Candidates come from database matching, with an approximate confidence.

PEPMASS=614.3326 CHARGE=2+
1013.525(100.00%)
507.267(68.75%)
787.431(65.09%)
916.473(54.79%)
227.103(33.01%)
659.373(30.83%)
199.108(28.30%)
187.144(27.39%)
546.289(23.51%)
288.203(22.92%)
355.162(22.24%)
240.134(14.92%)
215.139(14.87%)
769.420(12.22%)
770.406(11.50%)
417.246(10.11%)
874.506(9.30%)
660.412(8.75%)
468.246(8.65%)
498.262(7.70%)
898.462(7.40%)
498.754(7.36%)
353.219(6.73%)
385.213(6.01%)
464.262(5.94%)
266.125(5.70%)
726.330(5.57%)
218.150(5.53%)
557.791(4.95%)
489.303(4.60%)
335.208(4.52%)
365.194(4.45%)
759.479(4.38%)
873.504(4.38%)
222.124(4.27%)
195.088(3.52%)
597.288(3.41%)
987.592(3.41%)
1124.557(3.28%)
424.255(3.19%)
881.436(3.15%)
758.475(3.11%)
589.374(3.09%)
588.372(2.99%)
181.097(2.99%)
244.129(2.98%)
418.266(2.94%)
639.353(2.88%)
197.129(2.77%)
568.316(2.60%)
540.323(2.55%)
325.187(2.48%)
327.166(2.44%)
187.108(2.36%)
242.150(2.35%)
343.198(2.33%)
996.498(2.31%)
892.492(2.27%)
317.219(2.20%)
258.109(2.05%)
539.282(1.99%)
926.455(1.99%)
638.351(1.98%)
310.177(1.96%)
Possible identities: {"LTPEQLEEIR": 0.99}
Modifications: none
Precursor error: -0.0 ppm
Matched intensity: 80%
Bond coverage: 8 of 9
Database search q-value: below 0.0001
Source protein: Uncharacterized protein (CT0027, Q8KGE1)
Taxon: Chlorobaculum tepidum
Precursor neutral mass: 1226.651 Da
Fragment ions: 1013.53 is y_8; 507.27 is y_8(2+); 787.43 is y_6; 916.47 is y_7; 227.10 is internal PE; 659.37 is y_5; 199.11 is internal TP; 187.14 is a_2; 546.29 is y_4; 288.20 is y_2; 355.16 is internal PEQ; 215.14 is b_2; 769.42 is y_6-18; 770.41 is y_6-17; 417.25 is y_3; 468.25 is internal PEQL; 498.26 is y_8-18(2+); 898.46 is y_7-18; 498.75 is y_8-17(2+); 385.21 is y_6-18(2+); 726.33 is internal PEQLEE; 557.79 is y_9(2+); 597.29 is internal PEQLE; 181.10 is internal TP-18; 197.13 is b_2-18; 242.15 is internal QL; 996.50 is y_8-17; 258.11 is internal EQ

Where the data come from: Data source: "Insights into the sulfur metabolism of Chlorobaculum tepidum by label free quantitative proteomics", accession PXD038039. The sample originates from Chlorobaculum tepidum TLS. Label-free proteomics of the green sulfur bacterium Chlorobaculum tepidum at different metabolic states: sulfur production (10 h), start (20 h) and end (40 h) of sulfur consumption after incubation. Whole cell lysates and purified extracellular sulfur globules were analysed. Conditions of this sample: material: whole cell lysate; time: 20 hours post incubation. Digestion: trypsin. Fragmented by HCD.